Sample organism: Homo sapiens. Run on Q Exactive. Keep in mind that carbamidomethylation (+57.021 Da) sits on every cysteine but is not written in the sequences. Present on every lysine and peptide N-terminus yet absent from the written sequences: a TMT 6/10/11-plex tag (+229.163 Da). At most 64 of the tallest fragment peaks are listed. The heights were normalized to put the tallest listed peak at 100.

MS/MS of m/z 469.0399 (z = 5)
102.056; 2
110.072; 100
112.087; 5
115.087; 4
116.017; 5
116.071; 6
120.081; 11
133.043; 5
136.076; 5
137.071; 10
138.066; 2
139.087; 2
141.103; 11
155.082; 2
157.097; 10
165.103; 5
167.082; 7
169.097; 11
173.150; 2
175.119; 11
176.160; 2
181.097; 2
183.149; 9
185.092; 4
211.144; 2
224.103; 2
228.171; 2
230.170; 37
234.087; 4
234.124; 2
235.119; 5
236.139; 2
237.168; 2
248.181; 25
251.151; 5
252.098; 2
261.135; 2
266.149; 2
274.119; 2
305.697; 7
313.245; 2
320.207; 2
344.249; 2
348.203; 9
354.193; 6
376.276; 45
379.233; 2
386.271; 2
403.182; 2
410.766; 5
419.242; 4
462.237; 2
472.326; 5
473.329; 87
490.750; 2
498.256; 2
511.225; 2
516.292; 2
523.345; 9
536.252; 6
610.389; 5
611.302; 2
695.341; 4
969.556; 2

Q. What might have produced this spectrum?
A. RHS(+79.97)DFCGPSPAPLHPK (firm)

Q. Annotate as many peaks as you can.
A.
* 110.072 = immonium H
* 112.087 = immonium R-NH3
* 120.081 = immonium F
* 133.043 = immonium C(cam)
* 141.103 = int. PA-CO
* 155.082 = int. GP
* 157.097 = int. PS-CO
* 167.082 = int. PS-H2O
* 169.097 = int. PA
* 183.149 = int. PL-CO
* 185.092 = int. PS
* 211.144 = int. PL
* 230.170 = intact tag
* 235.119 = int. HP
* 237.168 = y2^2
* 251.151 = int. LH
* 266.149 = int. PAP
* 305.697 = y3^2
* 348.203 = int. PLH
* 354.193 = b4-H3PO4^2
* 376.276 = y1
* 379.233 = int. PAPL
* 386.271 = b1
* 403.182 = b4^2
* 410.766 = y5^2
* 419.242 = int. APLH
* 473.329 = y2
* 516.292 = int. PAPLH
* 536.252 = b7-H3PO4^2
* 610.389 = y3

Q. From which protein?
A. MAP/microtubule affinity-regulating kinase 4 (MARK4, Q96L34), residues 421 to 436.

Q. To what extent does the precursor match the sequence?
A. The calculated m/z equals 469.0394; accordingly, the error equals +1.2 ppm.

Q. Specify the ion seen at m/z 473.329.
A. Assignment for m/z 473.329: y2, i.e. the last 2 residues (PK), charge 1+.

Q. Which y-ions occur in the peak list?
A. y1, y2, y3 and y5.